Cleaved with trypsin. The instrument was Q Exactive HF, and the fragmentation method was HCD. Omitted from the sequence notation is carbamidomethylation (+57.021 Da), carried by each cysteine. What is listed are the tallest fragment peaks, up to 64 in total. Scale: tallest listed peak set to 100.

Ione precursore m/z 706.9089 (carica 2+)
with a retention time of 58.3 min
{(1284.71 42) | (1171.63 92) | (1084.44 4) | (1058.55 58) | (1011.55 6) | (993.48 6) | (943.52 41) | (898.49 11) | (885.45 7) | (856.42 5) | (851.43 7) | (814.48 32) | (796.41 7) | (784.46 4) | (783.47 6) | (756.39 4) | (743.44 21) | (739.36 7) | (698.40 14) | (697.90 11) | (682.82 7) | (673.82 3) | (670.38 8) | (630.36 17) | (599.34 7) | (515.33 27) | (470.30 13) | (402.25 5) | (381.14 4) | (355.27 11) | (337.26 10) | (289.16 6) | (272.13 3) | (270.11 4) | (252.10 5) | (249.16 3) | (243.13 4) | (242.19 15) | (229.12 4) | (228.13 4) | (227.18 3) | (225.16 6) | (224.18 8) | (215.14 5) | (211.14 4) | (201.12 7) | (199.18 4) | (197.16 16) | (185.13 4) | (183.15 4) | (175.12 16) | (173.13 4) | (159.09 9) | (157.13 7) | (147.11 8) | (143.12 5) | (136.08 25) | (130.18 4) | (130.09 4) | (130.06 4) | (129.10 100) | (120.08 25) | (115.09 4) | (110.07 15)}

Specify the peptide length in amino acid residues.
The peptide has 12 residues.

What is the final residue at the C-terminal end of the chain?
Arginine [R].

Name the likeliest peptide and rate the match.
KLLDEALDLINR (prob. 99%)

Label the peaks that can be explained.
y1 = 175.12; y2 = 289.16; y3 = 402.25; y4 = 515.33; y5 = 630.36; y6 = 743.44; y7 = 814.48; y8 = 943.52; y9 = 1058.55; y10 = 1171.63; y11 = 1284.71; b2 = 242.19; b3 = 355.27; b4 = 470.30; b5 = 599.34; b6 = 670.38; b8 = 898.49; y2-NH3 = 272.13; b2-H2O = 224.18; b2-NH3 = 225.16; b3-H2O = 337.26; precursor-H2O 2+ = 697.90; precursor-NH3 2+ = 698.40; internal AL-CO = 157.13; internal AL = 185.13; internal LL-CO = 199.18; internal LD-CO = 201.12; internal LL = 227.18; internal IN = 228.13; internal LD = 229.12

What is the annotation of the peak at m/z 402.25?
Assignment for m/z 402.25: y3, i.e. the last 3 residues (INR), charge 1+.

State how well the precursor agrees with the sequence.
Theoretical m/z 706.9090; mass error -0.2 ppm.

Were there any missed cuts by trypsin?
Yes, 1; the enzyme did not cut after K1.